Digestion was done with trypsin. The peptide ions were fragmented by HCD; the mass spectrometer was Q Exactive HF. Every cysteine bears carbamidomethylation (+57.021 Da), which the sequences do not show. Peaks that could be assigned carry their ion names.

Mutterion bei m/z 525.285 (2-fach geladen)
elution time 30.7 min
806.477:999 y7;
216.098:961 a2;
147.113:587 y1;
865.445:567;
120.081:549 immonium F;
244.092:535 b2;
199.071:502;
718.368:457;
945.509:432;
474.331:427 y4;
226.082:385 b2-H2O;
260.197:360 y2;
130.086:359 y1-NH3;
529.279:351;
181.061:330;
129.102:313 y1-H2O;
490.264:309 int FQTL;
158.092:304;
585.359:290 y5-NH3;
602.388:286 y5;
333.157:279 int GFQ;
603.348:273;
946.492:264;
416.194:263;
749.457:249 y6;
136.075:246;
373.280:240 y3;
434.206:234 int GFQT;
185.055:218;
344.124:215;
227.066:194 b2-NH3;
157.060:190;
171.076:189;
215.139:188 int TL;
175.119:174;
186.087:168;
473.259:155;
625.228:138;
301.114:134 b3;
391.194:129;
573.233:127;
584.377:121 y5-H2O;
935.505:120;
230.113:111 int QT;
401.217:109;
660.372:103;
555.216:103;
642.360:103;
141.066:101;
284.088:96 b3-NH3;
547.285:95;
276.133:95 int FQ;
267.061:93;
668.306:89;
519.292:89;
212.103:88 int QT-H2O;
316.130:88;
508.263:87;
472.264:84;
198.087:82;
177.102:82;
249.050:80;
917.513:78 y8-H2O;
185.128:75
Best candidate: NEGFQTLIK [99%]
Modified residues: none; Formula: C47H76N12O15; Order not fixed by the main ion series: N1-E2